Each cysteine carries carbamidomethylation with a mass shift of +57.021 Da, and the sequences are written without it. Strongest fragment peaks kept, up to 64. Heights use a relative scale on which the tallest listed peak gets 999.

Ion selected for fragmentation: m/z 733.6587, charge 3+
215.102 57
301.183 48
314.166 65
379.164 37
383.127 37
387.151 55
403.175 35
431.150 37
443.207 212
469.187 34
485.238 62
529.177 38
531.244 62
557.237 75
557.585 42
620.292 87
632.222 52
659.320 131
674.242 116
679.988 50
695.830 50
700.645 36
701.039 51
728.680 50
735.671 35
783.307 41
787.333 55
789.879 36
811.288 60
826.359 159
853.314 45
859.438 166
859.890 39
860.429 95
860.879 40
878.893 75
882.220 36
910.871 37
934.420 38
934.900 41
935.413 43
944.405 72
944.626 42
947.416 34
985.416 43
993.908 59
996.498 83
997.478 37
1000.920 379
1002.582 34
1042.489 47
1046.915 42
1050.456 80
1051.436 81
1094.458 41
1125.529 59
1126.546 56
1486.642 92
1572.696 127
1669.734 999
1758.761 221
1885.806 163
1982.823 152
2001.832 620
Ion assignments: 215.102 is internal-VD, 301.183 is y3, 314.166 is b3, 387.151 is internal-SPSD, 443.207 is b4, 620.292 is y11²⁺, 659.320 is y6, 674.242 is internal-PSDMNE, 826.359 is y15-H2O²⁺, 859.438 is y8, 878.893 is y16²⁺, 934.900 is y17-NH3²⁺, 996.498 is y9, 1000.920 is y18²⁺, 1050.456 is y19²⁺, 1125.529 is y10, 1572.696 is y14, 1669.734 is y15, 1885.806 is y17, 1982.823 is y18-H2O
Suggested sequence: VVDESPSDMNEHSITCPGPK
ID confidence: near certain
Also possible: -
Theoretical neutral mass: 2197.9620 Da; Error: -3.5 ppm; Matched intensity: 53%; Cleavages seen: 12 of 19; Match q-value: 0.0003; From protein: Anthrax toxin receptor-like (Antxrl, Q8BVM2); Protein positions: 298-317; Taxon: Mus musculus; Observed mass: 2197.954 Da; Residues the ladder does not order: S7-M9, S13-I14, T15-P17, G18-K20

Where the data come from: The sample comes from Mus musculus. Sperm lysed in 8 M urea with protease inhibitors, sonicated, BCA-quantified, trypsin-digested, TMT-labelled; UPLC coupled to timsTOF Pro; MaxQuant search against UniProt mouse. Enzyme used for proteolysis: trypsin. The peptides were measured on timsTOF Pro. The peak lists were processed by MaxQuant, which moves fragments of known charge to their 1+ m/z.